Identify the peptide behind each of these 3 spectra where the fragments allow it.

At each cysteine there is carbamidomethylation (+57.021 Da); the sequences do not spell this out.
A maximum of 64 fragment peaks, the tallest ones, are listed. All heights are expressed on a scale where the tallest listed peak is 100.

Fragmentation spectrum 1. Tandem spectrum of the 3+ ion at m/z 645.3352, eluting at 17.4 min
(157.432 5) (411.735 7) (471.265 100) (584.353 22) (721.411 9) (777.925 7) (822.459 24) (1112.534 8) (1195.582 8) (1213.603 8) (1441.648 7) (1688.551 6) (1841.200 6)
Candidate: no peptide assigned

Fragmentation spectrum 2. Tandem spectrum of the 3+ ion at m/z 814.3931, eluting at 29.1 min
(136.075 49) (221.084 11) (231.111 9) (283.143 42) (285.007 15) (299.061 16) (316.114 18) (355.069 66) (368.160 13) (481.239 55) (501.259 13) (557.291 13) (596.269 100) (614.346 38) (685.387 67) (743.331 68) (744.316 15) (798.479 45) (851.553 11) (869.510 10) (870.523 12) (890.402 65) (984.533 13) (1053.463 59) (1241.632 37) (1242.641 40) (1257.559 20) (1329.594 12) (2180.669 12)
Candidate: KSADVLALADEAGFYFFN[Deamidated]GNYK (99%)
Modifications: deamidation on N18
Monoisotopic mass: 2440.1587 Da
Error: -0.5 ppm
Ion assignments: immonium Y = 136.075; internal ADE = 316.114; internal GFY = 368.160; y4 = 481.239; b5 = 501.259; b11^2+ = 557.291; y5 = 596.269; b6 = 614.346; b7 = 685.387; y6 = 743.331; b8 = 798.479; b9 = 869.510; y7 = 890.402; b10 = 984.533; y8 = 1053.463; b13 = 1241.632; b13 isotope = 1242.641; y10 = 1257.559

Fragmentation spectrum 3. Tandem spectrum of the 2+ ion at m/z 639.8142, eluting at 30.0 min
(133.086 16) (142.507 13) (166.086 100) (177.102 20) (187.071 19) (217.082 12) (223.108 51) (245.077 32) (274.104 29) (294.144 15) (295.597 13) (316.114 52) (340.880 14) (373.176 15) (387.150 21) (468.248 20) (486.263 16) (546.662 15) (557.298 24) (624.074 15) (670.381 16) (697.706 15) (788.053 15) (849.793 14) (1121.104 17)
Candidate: SADVLALADEAGF (99%)
Modifications: none
Monoisotopic mass: 1277.6139 Da
Error: -0.1 ppm
Cleavage: one end was not made by the enzyme
Ion assignments: y1 = 166.086; internal AD = 187.071; internal DE-CO = 217.082; y2 = 223.108; internal DE = 245.077; b3 = 274.104; y3 = 294.144; internal ADE = 316.114; b4 = 373.176; internal ADEA = 387.150; b5-H2O = 468.248; b5 = 486.263; b6 = 557.298; b7 = 670.381

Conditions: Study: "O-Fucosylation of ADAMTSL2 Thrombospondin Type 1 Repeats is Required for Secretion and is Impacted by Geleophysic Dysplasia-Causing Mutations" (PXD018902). The sample was sourced from Mus musculus. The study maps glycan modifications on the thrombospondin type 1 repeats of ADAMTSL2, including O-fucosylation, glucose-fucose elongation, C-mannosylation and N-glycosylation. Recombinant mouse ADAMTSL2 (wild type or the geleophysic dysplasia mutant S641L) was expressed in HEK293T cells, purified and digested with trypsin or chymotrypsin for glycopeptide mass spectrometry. Proteins were cut into peptides with trypsin. Setup: Q Exactive, HCD.